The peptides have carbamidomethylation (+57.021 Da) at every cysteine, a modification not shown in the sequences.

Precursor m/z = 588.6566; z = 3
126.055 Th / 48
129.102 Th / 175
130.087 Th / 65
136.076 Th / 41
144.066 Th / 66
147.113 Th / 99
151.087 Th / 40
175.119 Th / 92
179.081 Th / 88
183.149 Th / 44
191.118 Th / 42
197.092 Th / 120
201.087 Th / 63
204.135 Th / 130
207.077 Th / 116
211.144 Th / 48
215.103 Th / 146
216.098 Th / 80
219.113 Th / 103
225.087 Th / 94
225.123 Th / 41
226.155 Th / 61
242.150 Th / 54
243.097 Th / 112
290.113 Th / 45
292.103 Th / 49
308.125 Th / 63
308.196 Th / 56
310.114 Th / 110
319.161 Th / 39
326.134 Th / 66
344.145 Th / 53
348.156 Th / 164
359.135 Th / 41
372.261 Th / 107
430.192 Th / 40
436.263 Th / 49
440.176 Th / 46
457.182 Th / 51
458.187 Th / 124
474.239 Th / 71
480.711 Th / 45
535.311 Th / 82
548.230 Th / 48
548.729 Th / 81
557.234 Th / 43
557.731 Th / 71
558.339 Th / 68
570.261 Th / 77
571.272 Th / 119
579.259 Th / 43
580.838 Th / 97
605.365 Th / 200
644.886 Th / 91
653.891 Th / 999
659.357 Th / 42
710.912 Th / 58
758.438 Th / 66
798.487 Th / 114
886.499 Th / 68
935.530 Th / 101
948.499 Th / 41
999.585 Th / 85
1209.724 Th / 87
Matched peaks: 653.891: y11++ | 605.365: y10++ | 129.102: y1-H2O | 215.103: a2 | 458.187: b4 | 243.097: b2 | 372.261: y3 | 147.113: y1 | 225.087: b2-H2O | 644.886: y11-H2O++ | 1209.724: y10 | 999.585: y8 | 216.098: internal-TN | 886.499: y7 | 326.134: b3-H2O | 758.438: y6 | 144.066: a1 | 130.087: y1-NH3 | 226.155: internal-KP | 710.912: y12++ | 308.196: internal-PPI | 242.150: internal-IQ | 344.145: b3 | 211.144: internal-PI | 440.176: b4-H2O | 183.149: internal-PI-CO | 430.192: a4
First choice: [+42.0106]-EATNPPIIQEEKPKK
Posterior probability: 0.75
Not ruled out: n/a

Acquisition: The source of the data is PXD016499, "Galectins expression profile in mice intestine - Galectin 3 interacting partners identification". Sample species: Mus musculus. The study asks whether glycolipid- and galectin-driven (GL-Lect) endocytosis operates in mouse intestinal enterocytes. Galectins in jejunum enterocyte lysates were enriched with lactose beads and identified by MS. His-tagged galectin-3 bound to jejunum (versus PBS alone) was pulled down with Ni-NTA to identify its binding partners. Sample conditions: strain: C57BL/6; material: jejunum enterocytes. Proteins were cut into peptides with trypsin. The fragments were produced by HCD.